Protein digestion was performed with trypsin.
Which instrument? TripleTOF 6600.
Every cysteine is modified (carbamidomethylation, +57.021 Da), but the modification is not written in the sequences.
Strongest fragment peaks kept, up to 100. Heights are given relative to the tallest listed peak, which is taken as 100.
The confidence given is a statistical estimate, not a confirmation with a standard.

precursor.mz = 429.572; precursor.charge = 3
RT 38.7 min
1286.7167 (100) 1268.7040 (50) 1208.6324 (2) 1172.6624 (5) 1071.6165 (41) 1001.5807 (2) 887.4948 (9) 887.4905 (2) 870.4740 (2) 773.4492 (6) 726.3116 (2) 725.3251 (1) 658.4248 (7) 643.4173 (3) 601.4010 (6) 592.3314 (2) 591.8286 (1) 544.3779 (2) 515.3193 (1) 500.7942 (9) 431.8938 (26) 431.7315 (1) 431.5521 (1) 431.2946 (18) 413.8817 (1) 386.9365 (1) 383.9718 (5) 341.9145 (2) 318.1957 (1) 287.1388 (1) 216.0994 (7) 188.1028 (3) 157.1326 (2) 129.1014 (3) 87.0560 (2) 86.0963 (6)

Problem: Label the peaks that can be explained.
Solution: 86.0963 is L/I immonium, 87.0560 is a1, 129.1014 is y1-H2O, 188.1028 is a2, 216.0994 is b2, 287.1388 is b3, 431.2946 is y4, 500.7942 is y10++, 544.3779 is y5, 601.4010 is y6, 658.4248 is y7, 725.3251 is b8-H2O, 726.3116 is b8-NH3, 773.4492 is y8, 870.4740 is y9-NH3, 887.4948 is y9, 1071.6165 is y11, 1172.6624 is y12

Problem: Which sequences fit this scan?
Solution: NTAINDGGIGKVK
Probability: 0.99

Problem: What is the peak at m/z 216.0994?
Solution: The ion b2 gives the peak at m/z 216.0994; it corresponds to the first 2 residues (NT), charge 1+.